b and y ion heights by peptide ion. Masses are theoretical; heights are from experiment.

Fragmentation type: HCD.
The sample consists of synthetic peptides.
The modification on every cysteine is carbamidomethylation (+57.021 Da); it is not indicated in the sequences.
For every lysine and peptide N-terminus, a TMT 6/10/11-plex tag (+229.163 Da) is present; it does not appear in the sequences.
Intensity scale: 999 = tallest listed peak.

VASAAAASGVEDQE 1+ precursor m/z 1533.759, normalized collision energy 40
[629.3820,999] = b(5)
[558.3448,959] = b(4)
[487.3078,889] = b(3)
[329.2386,689] = b(1)
[700.4191,589] = b(6)
[400.2757,569] = b(2)
[771.4562,210] = b(7)
[858.4882,90] = b(8)
[915.5097,70] = b(9)

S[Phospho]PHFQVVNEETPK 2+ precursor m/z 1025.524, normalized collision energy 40
[473.3285,999] = y(2)
[376.2757,230] = y(1)
[397.1686,170] = b(1)
[574.3762,160] = y(3)
[946.5043,110] = y(6)
[1045.5728,100] = y(7)
[703.4188,80] = y(4)
[832.4614,70] = y(5)
[1144.6411,60] = y(8)
[827.4435,40] = y(12)²⁺
[1272.6997,30] = y(9)
[1419.7681,30] = y(10)
[1556.8270,10] = y(11)

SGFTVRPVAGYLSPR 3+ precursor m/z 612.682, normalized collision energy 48
[622.3398,999] = b(4)
[521.2921,892] = b(3)
[959.5309,702] = y(9)
[175.1190,630] = y(1)
[601.3481,559] = b(10)²⁺
[374.2237,500] = b(2)
[272.1717,452] = y(2)
[763.4097,381] = y(7)
[317.2022,274] = b(1)
[721.4082,226] = b(5)
[692.3726,214] = y(6)
[359.2037,202] = y(3)
[862.4781,190] = y(8)
[682.8798,178] = b(11)²⁺
[439.2583,143] = b(6)²⁺
[472.2878,143] = y(4)
[537.3189,83] = b(8)²⁺
[635.3511,83] = y(5)
[739.4219,83] = b(12)²⁺
[572.8375,71] = b(9)²⁺
[1201.6891,48] = b(10)
[1364.7524,36] = b(11)